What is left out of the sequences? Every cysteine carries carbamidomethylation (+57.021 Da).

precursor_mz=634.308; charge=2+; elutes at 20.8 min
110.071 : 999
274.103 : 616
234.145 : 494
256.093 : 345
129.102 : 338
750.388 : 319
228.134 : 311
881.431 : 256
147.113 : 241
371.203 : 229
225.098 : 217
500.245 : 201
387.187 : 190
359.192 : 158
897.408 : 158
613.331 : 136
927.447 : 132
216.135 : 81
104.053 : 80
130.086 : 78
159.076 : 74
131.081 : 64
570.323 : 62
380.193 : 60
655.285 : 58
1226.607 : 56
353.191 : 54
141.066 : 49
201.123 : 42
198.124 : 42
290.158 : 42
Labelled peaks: 147.113 [y1], 234.145 [y2], 371.203 [y3], 500.245 [y4], 613.331 [y5], 750.388 [y6], 881.431 [y7], 159.076 [b2], 274.103 [b3], 387.187 [b4], 655.285 [b6], 897.408 [b8], 129.102 [y1-H2O], 130.086 [y1-NH3], 216.135 [y2-H2O], 353.191 [y3-H2O], 141.066 [b2-H2O], 256.093 [b3-H2O], 131.081 [a2], 359.192 [a4], 225.098 [int(HS)], 380.193 [int(HLE)], 104.053 [immonium M], 110.071 [immonium H]
Shortlist:
#1 ASDLMHLEHSK (confidence 0.99)
Modifications: none; Calculated mass: 1266.6027 Da; Bond coverage: 9 of 10; Measured neutral mass: 1266.601 Da; Order not fixed by the main ion series: A1-S2

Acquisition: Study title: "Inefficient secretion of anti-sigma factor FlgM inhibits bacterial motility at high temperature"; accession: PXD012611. The origin of the sample is Escherichia coli. Sample details: run type: fraction series; material: cells; pool: peptides of all growth temperatures (37°C and 42°C); extract: high pH reversed-phase peptide fraction. Digestion enzyme: trypsin. MS instrument: Q Exactive.